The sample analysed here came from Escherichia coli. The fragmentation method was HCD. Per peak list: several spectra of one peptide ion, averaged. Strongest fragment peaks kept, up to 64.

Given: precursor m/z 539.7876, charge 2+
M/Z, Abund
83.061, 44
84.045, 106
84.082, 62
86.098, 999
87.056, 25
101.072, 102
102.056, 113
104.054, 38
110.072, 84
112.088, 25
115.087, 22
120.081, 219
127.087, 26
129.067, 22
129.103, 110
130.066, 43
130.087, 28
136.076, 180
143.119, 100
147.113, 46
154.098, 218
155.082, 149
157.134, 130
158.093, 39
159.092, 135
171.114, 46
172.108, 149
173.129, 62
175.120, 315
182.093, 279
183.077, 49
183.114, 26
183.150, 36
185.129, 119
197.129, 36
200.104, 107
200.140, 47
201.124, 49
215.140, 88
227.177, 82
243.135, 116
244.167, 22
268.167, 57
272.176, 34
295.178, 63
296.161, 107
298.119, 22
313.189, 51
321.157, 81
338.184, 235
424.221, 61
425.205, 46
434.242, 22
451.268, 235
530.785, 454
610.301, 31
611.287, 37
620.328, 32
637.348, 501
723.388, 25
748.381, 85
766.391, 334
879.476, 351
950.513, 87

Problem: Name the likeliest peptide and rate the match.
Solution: {"QALEWIYR": "99%"}

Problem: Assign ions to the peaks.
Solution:
86.098 → imm. L/I
637.348 → y_4
530.785 → parent-H2O 2+
879.476 → y_6
766.391 → y_5
175.120 → y_1
182.093 → b_2-H2O
338.184 → y_2
451.268 → y_3
136.076 → imm. Y
172.108 → a_2
159.092 → imm. W
157.134 → int. AL-CO
185.129 → int. AL
243.135 → int. LE
102.056 → imm. E
200.104 → b_2
296.161 → b_3-NH3
84.045 → imm. E-H2O
101.072 → a_1
215.140 → int. LE-CO
950.513 → y_7
748.381 → y_5-H2O
321.157 → y_2-NH3
295.178 → b_3-H2O
424.221 → b_4-H2O
313.189 → b_3
183.077 → b_2-NH3
425.205 → b_4-NH3
158.093 → y_1-NH3
611.287 → b_5-NH3
620.328 → y_4-NH3
610.301 → b_5-H2O
723.388 → b_6-H2O
112.088 → imm. R-NH3
434.242 → y_3-NH3

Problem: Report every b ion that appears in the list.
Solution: b2 and b3.

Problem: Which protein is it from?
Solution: DNA mismatch repair protein MutS (mutS, P23909), residues 841 to 848.